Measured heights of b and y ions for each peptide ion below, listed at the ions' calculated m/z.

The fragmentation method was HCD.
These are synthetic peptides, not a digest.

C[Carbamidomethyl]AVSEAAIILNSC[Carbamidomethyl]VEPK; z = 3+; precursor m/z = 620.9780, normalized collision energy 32
147.113[34] (y1)
187.108[1] (y3 2+)
232.075[16] (b2)
244.166[85] (y2)
331.143[18] (b3)
360.173[5] (y6 2+)
472.277[31] (y4)
530.279[4] (y9 2+)
547.218[4] (b5)
618.255[36] (b6)
622.339[1] (y11 2+)
632.307[16] (y5)
689.292[65] (b7)
719.339[33] (y6)
802.376[49] (b8)
815.429[12] (y15 2+)
833.382[100] (y7)
915.460[14] (b9)
946.466[66] (y8)
1059.550[16] (y9)

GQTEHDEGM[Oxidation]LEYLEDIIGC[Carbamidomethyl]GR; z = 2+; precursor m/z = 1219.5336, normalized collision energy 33
175.119[100] (y1)
186.087[53] (b2)
232.140[45] (y2)
553.237[55] (b5)
668.263[74] (b6)
797.306[77] (b7)

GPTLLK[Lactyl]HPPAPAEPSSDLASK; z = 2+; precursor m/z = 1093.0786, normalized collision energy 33
147.113[5] (y1)
155.081[2] (b2)
234.145[14] (y2)
256.129[6] (b3)
305.182[12] (y3)
369.213[8] (b4)
418.266[9] (y4)
482.297[4] (b5)
533.293[3] (y5)
682.413[12] (b6)
683.846[8] (y14 2+)
691.377[2] (b13 2+)
707.357[2] (y7)
752.376[3] (y15 2+)
804.410[32] (y8)
819.472[63] (b7)
908.976[2] (y17 2+)
916.525[4] (b8)
933.452[5] (y9)
976.510[3] (b19 2+)
1084.615[8] (b10)
1101.542[27] (y11)
1172.579[9] (y12)
1252.705[5] (b12)
1269.632[18] (y13)
1366.685[100] (y14)
1381.747[20] (b13)
1503.744[12] (y15)
1703.860[5] (y16)
1767.891[3] (b17)